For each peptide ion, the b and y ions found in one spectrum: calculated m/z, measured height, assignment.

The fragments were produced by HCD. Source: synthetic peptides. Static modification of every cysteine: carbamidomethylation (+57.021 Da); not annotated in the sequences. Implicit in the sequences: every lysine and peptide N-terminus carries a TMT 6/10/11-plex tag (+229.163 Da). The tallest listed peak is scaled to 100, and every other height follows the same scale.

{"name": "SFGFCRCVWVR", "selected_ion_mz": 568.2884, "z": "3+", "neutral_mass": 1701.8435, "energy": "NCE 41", "MZ": [175.12, 274.19, 317.20, 460.27, 464.27, 492.75, 521.29, 572.77, 620.30, 622.30, 668.36, 693.83, 715.34, 719.37, 764.87, 828.39], "RelativeIntensity": [100, 15, 13, 24, 19, 19, 68, 29, 5, 16, 27, 9, 16, 31, 10, 6], "ann": ["y1", "y2", "b1", "y3", "b2", "b6++", "b3", "b7++", "y9++", "b8++", "b4", "y10++", "b9++", "y5", "b10++", "b5"]}

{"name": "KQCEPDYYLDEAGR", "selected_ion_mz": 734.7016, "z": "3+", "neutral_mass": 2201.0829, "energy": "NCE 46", "MZ": [175.12, 232.14, 294.22, 303.18, 358.25, 432.22, 438.26, 502.78, 547.25, 551.31, 587.43, 608.82, 660.33, 715.49, 771.89, 823.39, 875.52, 986.46, 1004.56, 1101.48, 1198.54, 1216.64], "RelativeIntensity": [52, 9, 11, 43, 12, 73, 14, 26, 14, 7, 12, 100, 11, 5, 1, 9, 2, 29, 5, 5, 10, 4], "ann": ["y1", "y2", "b1++", "y3", "b2++", "y4", "b3++", "b4++", "y5", "b5++", "b1", "b6++", "y6", "b2", "b8++", "y7", "b3", "y8", "b4", "y9", "y10", "b6"]}

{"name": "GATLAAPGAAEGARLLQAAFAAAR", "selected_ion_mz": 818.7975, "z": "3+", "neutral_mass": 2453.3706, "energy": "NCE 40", "MZ": [120.08, 175.12, 246.16, 287.19, 317.19, 358.23, 388.23, 459.28, 535.30, 572.36, 594.35, 606.34, 629.87, 643.40, 658.38, 677.37, 712.40, 714.43, 722.90, 758.42, 768.94, 805.43, 811.49, 822.45, 825.48, 868.51, 870.98, 889.51, 906.50, 918.52, 925.03, 939.55, 942.02, 960.55, 998.56, 1010.58, 1031.60, 1034.08, 1049.08, 1069.60, 1084.60, 1105.12, 1139.63, 1140.64, 1196.65, 1267.68, 1740.95], "RelativeIntensity": [33, 73, 7, 20, 7, 23, 9, 43, 8, 53, 3, 12, 2, 86, 47, 22, 7, 100, 2, 4, 5, 22, 6, 6, 8, 9, 38, 16, 18, 26, 18, 8, 23, 32, 16, 8, 26, 13, 15, 13, 9, 8, 9, 14, 3, 2, 2], "ann": ["F immonium", "y1", "y2", "b1", "y3", "b2", "y4", "b3", "y5", "b4", "y11++", "y6", "y12++", "b5", "y13++", "y7", "b14++", "b6", "y14++", "y15++", "b15++", "y8", "b7", "y17++", "b16++", "b8", "y18++", "b17++", "y19++", "y9", "b18++", "b9", "y20++", "b19++", "y21++", "b10", "y10", "b20++", "y22++", "b21++", "y23++", "b22++", "b11", "b23++", "b12", "b13", "y18"]}

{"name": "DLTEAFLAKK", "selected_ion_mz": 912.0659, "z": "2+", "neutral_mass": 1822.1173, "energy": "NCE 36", "MZ": [345.20, 376.28, 458.28, 532.87, 559.33, 568.38, 683.43, 688.37, 724.43, 733.53, 739.97, 759.41, 804.57, 906.48, 917.65, 1019.56, 1064.72, 1090.60, 1135.76, 1264.80, 1365.85, 1447.86, 1478.93], "RelativeIntensity": [83, 60, 39, 10, 31, 23, 100, 52, 15, 35, 35, 49, 52, 46, 34, 28, 33, 19, 36, 20, 24, 10, 10], "ann": ["b1", "y1", "b2", "y5++", "b3", "y6++", "y8++", "b4", "b9++", "y2", "y9++", "b5", "y3", "b6", "y4", "b7", "y5", "b8", "y6", "y7", "y8", "b9", "y9"]}

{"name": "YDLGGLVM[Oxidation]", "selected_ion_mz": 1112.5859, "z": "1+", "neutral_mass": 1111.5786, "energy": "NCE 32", "MZ": [166.05, 265.12, 393.23, 508.26, 621.34, 678.37, 735.39, 848.47, 947.54], "RelativeIntensity": [3, 5, 23, 100, 31, 22, 42, 49, 18], "ann": ["y1", "y2", "b1", "b2", "b3", "b4", "b5", "b6", "b7"]}

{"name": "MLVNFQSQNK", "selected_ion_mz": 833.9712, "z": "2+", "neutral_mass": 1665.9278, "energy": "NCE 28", "MZ": [361.21, 474.29, 573.36, 687.41, 705.41, 833.47, 834.47, 1094.58, 1193.65], "RelativeIntensity": [2, 2, 2, 1, 1, 14, 100, 2, 1], "ann": ["b1", "b2", "b3", "b4", "y4", "y5", "b5", "y7", "y8"]}

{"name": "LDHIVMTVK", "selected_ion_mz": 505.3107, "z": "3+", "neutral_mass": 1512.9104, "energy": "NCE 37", "MZ": [298.17, 343.25, 354.22, 354.72, 376.28, 404.25, 458.28, 460.30, 475.34, 576.39, 595.34, 707.43, 708.42, 806.50, 807.49, 919.58], "RelativeIntensity": [46, 3, 1, 20, 35, 9, 47, 1, 20, 35, 100, 36, 28, 21, 12, 1], "ann": ["b3++", "b1", "y4++", "b4++", "y1", "b5++", "b2", "y6++", "y2", "y3", "b3", "y4", "b4", "y5", "b5", "y6"]}

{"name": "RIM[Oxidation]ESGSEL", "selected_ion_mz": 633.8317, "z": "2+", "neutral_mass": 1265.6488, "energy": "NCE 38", "MZ": [132.10, 261.14, 348.18, 386.27, 388.22, 431.74, 460.25, 492.23, 499.36, 503.76, 568.28, 775.43, 919.49, 1006.52, 1135.56], "RelativeIntensity": [92, 20, 8, 44, 16, 16, 28, 8, 12, 48, 100, 4, 8, 12, 8], "ann": ["y1", "y2", "y3", "b1", "b4++", "b5++", "b6++", "y5", "b2", "b7++", "b8++", "b4", "b6", "b7", "b8"]}

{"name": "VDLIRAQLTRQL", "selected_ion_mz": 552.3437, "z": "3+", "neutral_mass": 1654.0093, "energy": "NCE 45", "MZ": [132.10, 260.16, 329.24, 413.77, 416.26, 444.27, 449.29, 493.30, 513.32, 517.31, 549.84, 557.35, 569.86, 606.38, 620.38, 630.39, 663.90, 670.43, 698.44, 758.45, 829.49, 897.57], "RelativeIntensity": [7, 2, 11, 10, 4, 100, 4, 3, 25, 17, 21, 57, 7, 24, 9, 15, 4, 14, 4, 6, 15, 1], "ann": ["y1", "y2", "b1", "b5++", "y3", "b2", "b6++", "y8++", "b7++", "y4", "y9++", "b3", "b8++", "y10++", "b9++", "y5", "y11++", "b4", "b10++", "y6", "y7", "b6"]}

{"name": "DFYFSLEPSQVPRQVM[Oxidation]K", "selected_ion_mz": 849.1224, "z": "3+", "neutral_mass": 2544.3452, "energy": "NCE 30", "MZ": [345.20, 376.28, 492.27, 502.30, 655.33, 707.91, 802.40, 872.48, 889.43, 946.02, 1002.51, 1131.56], "RelativeIntensity": [100, 31, 46, 8, 46, 85, 31, 15, 31, 8, 15, 54], "ann": ["b1", "y1", "b2", "y6++", "b3", "y10++", "b4", "y13++", "b5", "y14++", "b6", "b7"]}

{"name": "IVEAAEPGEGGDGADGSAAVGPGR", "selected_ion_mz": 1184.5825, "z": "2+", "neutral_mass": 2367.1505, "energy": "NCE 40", "MZ": [175.12, 329.19, 343.25, 386.21, 442.32, 485.28, 556.32, 571.37, 627.36, 642.40, 713.44, 771.41, 842.48, 886.44, 939.53, 957.47, 1014.50, 1125.60, 1129.52, 1186.54, 1243.57, 1354.67, 1372.61, 1429.63, 1526.68, 1655.73, 1726.76, 1797.80, 1926.84], "RelativeIntensity": [9, 7, 62, 18, 34, 7, 7, 63, 5, 50, 40, 100, 34, 5, 1, 2, 57, 2, 2, 3, 12, 2, 2, 3, 26, 2, 4, 3, 2], "ann": ["y1", "y3", "b1", "y4", "b2", "y5", "y6", "b3", "y7", "b4", "b5", "y9", "b6", "y10", "b7", "y11", "y12", "b9", "y13", "y14", "y15", "b12", "y16", "y17", "y18", "y19", "y20", "y21", "y22"]}

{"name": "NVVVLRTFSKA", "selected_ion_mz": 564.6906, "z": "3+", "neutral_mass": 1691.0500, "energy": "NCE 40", "MZ": [344.21, 443.28, 447.31, 455.81, 469.78, 506.33, 526.33, 534.34, 542.35, 575.86, 623.38, 625.40, 641.42, 674.93, 681.41, 754.50, 782.46], "RelativeIntensity": [49, 87, 28, 24, 6, 4, 9, 64, 100, 11, 5, 19, 90, 16, 39, 22, 56], "ann": ["b1", "b2", "y2", "b6++", "y6++", "b7++", "y7++", "y3", "b3", "y8++", "b9++", "y9++", "b4", "y10++", "y4", "b5", "y5"]}

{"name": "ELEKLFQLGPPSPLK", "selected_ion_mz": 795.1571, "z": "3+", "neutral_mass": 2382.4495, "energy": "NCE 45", "MZ": [293.71, 337.23, 359.21, 376.28, 385.75, 434.28, 472.30, 479.80, 489.36, 536.34, 586.41, 601.34, 609.88, 673.44, 673.91, 730.45, 758.96, 770.50, 867.55, 899.53, 924.57, 958.60, 1037.66, 1071.68, 1218.75, 1346.81], "RelativeIntensity": [17, 2, 38, 77, 1, 7, 18, 37, 21, 39, 100, 37, 40, 34, 47, 8, 13, 43, 29, 2, 18, 22, 4, 15, 11, 9], "ann": ["y3++", "y4++", "b1", "y1", "y5++", "y6++", "b2", "b4++", "y2", "b5++", "y3", "b3", "b6++", "y4", "b7++", "b8++", "b9++", "y5", "y6", "b12++", "y7", "b4", "y8", "b5", "b6", "b7"]}

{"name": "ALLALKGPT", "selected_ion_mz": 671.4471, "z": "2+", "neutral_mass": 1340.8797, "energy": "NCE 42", "MZ": [217.12, 274.14, 301.21, 414.29, 527.38, 534.88, 563.39, 598.41, 631.40, 711.50, 744.48, 815.52, 928.60, 1041.69], "RelativeIntensity": [7, 2, 67, 70, 77, 22, 12, 100, 34, 42, 22, 25, 16, 12], "ann": ["y2", "y3", "b1", "b2", "b3", "b6++", "b7++", "b4", "y4", "b5", "y5", "y6", "y7", "y8"]}